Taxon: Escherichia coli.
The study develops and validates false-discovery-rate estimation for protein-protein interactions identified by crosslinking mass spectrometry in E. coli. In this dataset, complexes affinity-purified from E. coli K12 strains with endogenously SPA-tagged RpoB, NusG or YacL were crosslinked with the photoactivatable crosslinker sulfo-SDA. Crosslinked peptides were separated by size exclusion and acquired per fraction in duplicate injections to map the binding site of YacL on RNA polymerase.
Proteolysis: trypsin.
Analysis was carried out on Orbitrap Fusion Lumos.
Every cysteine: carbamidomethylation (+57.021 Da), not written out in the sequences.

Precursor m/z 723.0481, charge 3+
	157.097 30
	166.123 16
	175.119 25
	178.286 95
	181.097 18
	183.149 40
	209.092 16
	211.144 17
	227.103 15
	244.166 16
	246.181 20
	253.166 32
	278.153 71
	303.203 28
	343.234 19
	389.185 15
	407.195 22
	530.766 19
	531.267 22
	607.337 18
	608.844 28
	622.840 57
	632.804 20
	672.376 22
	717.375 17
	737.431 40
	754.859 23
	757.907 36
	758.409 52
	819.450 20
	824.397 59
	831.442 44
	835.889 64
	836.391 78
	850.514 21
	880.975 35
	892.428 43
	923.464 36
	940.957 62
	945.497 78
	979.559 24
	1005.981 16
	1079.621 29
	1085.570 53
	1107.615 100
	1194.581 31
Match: LRPGAELLEGAHVGNFVEMK (very high, 99%)
Modified residues: none
Elemental formula: C96H155N27O28S
Precursor error: -1.4 ppm
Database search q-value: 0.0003
Source protein: Bifunctional protein GlmU (glmU, P0ACC8)
Position in protein: 332-351
Organism: Escherichia coli
Annotated peaks: internal VG (157.097) | b3-H2O^2 (175.119) | b2-NH3 (253.166) | y2 (278.153) | y3-H2O (389.185) | y3 (407.195) | y9^2 (530.766) | y9^2 M+1 (531.267) | b12^2 (622.840) | b13^2 (672.376) | prec-NH3^3 (717.375) | b7 (737.431) | b15^2 (757.907) | b15^2 M+1 (758.409) | y7 (824.397) | b16^2 (831.442) | b8 (850.514) | b17^2 (880.975) | y8 (923.464) | y18-NH3^2 (940.957) | b18^2 (945.497) | b9 (979.559) | a11 (1079.621) | b11 (1107.615)